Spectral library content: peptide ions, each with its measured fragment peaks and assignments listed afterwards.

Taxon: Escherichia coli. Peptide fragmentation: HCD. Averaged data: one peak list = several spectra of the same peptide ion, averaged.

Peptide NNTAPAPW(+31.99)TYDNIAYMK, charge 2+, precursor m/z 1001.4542
- 141.10;6
- 147.11;6 [y1]
- 184.07;5
- 195.04;6
- 211.14;5
- 212.07;17 [b2-17]
- 216.10;5 [internal NT]
- 226.12;9
- 229.09;75 [b2]
- 229.16;9
- 230.12;7
- 244.13;14
- 278.15;6 [y2]
- 283.14;5
- 283.18;17
- 286.12;11
- 294.12;5
- 295.11;16
- 297.12;7
- 302.15;5 [a3]
- 302.59;5
- 312.13;100 [b3-18]
- 314.17;5
- 326.21;7
- 330.14;31 [b3]
- 338.15;6
- 341.18;7 [internal TAPA]
- 356.16;4
- 365.16;11
- 366.14;9 [internal AYM]
- 383.17;69 [b4-18]
- 384.16;7 [b4-17]
- 401.18;22 [b4]
- 428.22;7
- 441.22;5 [y3]
- 512.26;7 [y4]
- 527.28;10
- 551.26;7 [b6-18]
- 552.24;5 [b6-17]
- 569.27;11 [b6]
- 739.38;6 [y6]
- 776.33;6
- 794.40;6
- 831.42;5
- 888.46;14
- 983.52;7
- 984.51;9
- 1017.47;19 [y8]
- 1057.52;14
- 1072.49;5
- 1101.50;12 [y9-17]
- 1103.61;19
- 1118.53;8 [y9]
- 1126.50;15
- 1175.55;5
- 1197.63;5
- 1270.59;13
- 1272.59;23
- 1287.58;5
- 1327.62;4
- 1399.64;9
- 1401.66;14
- 1433.66;7 [y11]
- 1601.74;6 [y13]
ID confidence: 0.99

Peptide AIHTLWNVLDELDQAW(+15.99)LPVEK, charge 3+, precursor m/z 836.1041
- 173.09;6
- 175.09;10
- 175.12;13
- 183.11;4
- 183.15;5 [internal LP-28]
- 185.16;5 [internal VL-28]
- 186.12;5 [internal NV-28]
- 187.14;4 [internal TL-28]
- 197.13;12 [internal PV]
- 199.18;4
- 200.10;5 [internal QA]
- 201.09;11
- 201.12;8
- 204.13;8
- 211.14;5 [internal LP]
- 213.16;4 [internal VL]
- 214.12;4 [internal NV]
- 215.14;9 [internal TL]
- 217.08;4 [internal DE-28]
- 227.18;4
- 228.13;5
- 240.13;10
- 243.13;7 [internal EL]
- 244.09;9 [internal DQ]
- 245.08;14 [internal DE]
- 258.15;14 [y2-18]
- 274.12;4 [internal AW(+15.99)]
- 276.16;16 [y2]
- 315.13;5 [internal DQA]
- 322.19;6 [b3]
- 326.17;14 [internal PVE]
- 340.15;4
- 357.18;5 [internal LDQ]
- 371.24;10
- 375.23;5 [y3]
- 405.22;5 [b4-18]
- 418.72;6 [b7^2]
- 423.23;8 [b4]
- 454.26;6 [y4-18]
- 468.26;8 [b8^2]
- 472.28;100 [y4]
- 518.31;10 [b5-18]
- 536.32;10 [b5]
- 582.31;5 [b10^2]
- 585.36;19 [y5]
- 722.40;10 [b6]
- 769.42;18 [y6-18]
- 785.41;9
- 787.44;14 [y6]
- 818.43;5 [b7-18]
- 858.47;18 [y7]
- 917.49;4 [b8-18]
- 918.49;4 [b8-17]
- 935.51;31 [b8]
- 969.50;8 [y8-17]
- 986.52;8 [y8]
- 1019.53;6
- 1048.59;9 [b9]
- 1101.56;21 [y9]
- 1163.61;9 [b10]
- 1214.63;6 [y10]
- 1292.66;12 [b11]
- 1458.71;6 [y12]
ID confidence: 0.99